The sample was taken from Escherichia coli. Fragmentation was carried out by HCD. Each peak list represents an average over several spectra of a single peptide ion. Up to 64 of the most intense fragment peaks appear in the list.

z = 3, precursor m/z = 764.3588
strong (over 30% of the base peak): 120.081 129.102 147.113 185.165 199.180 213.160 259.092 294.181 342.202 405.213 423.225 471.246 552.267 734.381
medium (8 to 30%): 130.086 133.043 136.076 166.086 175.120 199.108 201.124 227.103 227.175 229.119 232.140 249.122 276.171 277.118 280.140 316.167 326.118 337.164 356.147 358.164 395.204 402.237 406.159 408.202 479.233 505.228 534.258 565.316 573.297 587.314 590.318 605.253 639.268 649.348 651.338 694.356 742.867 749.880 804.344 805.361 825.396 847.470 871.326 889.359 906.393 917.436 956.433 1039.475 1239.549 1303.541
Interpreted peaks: 120.081 = F immonium; 129.102 = y1-H2O+; 130.086 = y1-NH3+; 133.043 = C(cam) immonium; 147.113 = y1+; 402.237 = y4+; 587.314 = y6+; 734.381 = y7+; 847.470 = y8+; 871.326 = b7-H2O+
Potential peptides:
#1 HMMC(cam)DLTIAADNAIFGQTGPK - probable
Modified residues: carbamidomethylation on C4 | Molecular formula: C97H155N27O31S3 | Theoretical neutral mass: 2290.0544 Da | Intensity explained: 18% | From protein: 1,4-dihydroxy-2-naphthoyl-CoA synthase (menB, P0ABU0) | Protein's organism: Escherichia coli | Stretches of unproven order: H1-A13, G16-Q17, T18-P20